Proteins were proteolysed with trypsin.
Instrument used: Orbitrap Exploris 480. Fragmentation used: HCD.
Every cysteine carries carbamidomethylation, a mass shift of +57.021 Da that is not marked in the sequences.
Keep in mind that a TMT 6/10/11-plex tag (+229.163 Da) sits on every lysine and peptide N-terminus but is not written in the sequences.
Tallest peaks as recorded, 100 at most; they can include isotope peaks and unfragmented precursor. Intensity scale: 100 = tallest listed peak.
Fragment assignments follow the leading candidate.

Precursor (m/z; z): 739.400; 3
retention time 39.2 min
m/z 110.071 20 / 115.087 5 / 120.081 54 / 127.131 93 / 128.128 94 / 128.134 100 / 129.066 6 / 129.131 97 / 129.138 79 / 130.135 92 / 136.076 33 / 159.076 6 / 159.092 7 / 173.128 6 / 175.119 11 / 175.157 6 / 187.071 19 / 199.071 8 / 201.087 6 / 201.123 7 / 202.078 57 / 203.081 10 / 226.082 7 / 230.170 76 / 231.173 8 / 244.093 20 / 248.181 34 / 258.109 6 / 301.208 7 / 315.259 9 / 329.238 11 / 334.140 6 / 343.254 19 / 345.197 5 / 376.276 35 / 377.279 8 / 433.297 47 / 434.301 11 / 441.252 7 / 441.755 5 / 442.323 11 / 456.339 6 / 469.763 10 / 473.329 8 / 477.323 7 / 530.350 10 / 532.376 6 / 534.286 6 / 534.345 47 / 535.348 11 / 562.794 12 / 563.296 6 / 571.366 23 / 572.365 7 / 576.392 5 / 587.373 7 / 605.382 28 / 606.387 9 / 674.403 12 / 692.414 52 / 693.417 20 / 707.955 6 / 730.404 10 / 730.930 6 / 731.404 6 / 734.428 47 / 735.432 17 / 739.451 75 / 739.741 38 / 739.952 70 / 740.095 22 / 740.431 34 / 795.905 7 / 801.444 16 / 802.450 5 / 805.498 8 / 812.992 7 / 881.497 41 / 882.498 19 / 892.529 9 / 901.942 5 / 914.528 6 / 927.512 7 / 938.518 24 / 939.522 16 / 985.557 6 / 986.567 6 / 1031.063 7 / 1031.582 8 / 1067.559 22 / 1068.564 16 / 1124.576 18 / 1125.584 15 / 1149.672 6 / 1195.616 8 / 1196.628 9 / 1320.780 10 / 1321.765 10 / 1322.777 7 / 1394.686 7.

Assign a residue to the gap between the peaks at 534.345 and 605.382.
The separation is 71.037, consistent with alanine (A) at residue mass 71.037.

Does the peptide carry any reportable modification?
No, none to report.

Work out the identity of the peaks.
y(1) +K at 376.276, y(2) +G at 433.297, y(3) +T at 534.345, y(4) +A at 605.382, y(5) +S at 692.414, y(6) +L at 805.498, y(7) +S at 892.529, b(1) +I at 343.254, b(2) +V at 442.323, b(3) +E at 571.366, b(4) +Y at 734.428, b(5) +F at 881.497, b(6) +G at 938.518, b(7) +E at 1067.559, b(8) +G at 1124.576, b(9) +A at 1195.616, y(4)-H2O at 587.373, y(5)-H2O at 674.403, a(1) at 315.259, GA internal at 129.066, SA internal at 159.076, SL-CO internal at 173.128, GE internal at 187.071, AE internal at 201.087, SL internal at 201.123, GEG-H2O internal at 226.082, GEG internal at 244.093, EGA internal at 258.109, FGE internal at 334.140, imm(F) at 120.081, imm(Y) at 136.076, cleaved tag at 230.170, tag reporter at 127.131, tag reporter at 128.128, tag reporter at 128.134, tag reporter at 129.131, tag reporter at 129.138, tag reporter at 130.135, cleaved tag M+1 at 231.173, y(1) M+1 at 377.279, y(2) M+1 at 434.301, y(3) M+1 at 535.348, b(3) M+1 at 572.365, y(4) M+1 at 606.387, y(5) M+1 at 693.417, b(4) M+1 at 735.432, b(5) M+1 at 882.498, b(6) M+1 at 939.522, b(7) M+1 at 1068.564, b(8) M+1 at 1125.584, b(9) M+1 at 1196.628

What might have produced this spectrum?
1. IVEYFGEGAESLSATGK (0.99)

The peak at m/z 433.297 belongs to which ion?
m/z 433.297 corresponds to y(2), i.e. the last 2 residues (GK), charge 1+.

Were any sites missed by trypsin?
The peptide contains none.